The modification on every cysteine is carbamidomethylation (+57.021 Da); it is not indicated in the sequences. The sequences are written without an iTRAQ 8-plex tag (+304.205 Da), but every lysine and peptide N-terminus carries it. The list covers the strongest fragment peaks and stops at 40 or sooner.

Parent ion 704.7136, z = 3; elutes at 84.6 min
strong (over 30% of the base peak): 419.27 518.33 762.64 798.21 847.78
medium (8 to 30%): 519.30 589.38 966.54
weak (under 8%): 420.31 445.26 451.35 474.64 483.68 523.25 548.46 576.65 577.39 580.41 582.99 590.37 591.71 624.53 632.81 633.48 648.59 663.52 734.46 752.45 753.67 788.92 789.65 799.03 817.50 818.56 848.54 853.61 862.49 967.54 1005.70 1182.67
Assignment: W(+31.99)TQTLSELDLAVPFR
Posterior probability: 90%
Modified residues: dioxidation on W1
Molecular formula: C89[13C]7H150N23[15N]O29
Matched intensity: 86%
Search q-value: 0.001
Protein match: Nuclear migration protein nudC (Nudc, Q63525)
Residues: 175-189
Precursor neutral mass: 2111.119 Da
Order not fixed by the main ion series: T2-Q3, S6-E7, D9-L10, P13-R15
Peaks accounted for: [(419.27, "y3"), (420.31, "y3 M+1"), (518.33, "y4"), (519.30, "y4 M+1"), (523.25, "b1"), (582.99, "b7-H2O++"), (589.38, "y5"), (590.37, "y5 M+1"), (648.59, "b8++"), (752.45, "b3"), (762.64, "b10++"), (798.21, "b11++"), (817.50, "y7"), (818.56, "y7 M+1"), (847.78, "b12++"), (853.61, "b4"), (966.54, "b5"), (967.54, "b5 M+1"), (1182.67, "b7")]

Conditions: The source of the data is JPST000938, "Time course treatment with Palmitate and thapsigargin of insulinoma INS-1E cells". Organism: Rattus rattus. Conditions of this sample: material: INS-1E insulinoma cells; strain: INS-1E. Enzyme used for proteolysis: trypsin. Fragment spectra were generated by CID and measured on LTQ Orbitrap Velos. Fragments were measured at unit resolution, so match them within 0.5 m/z.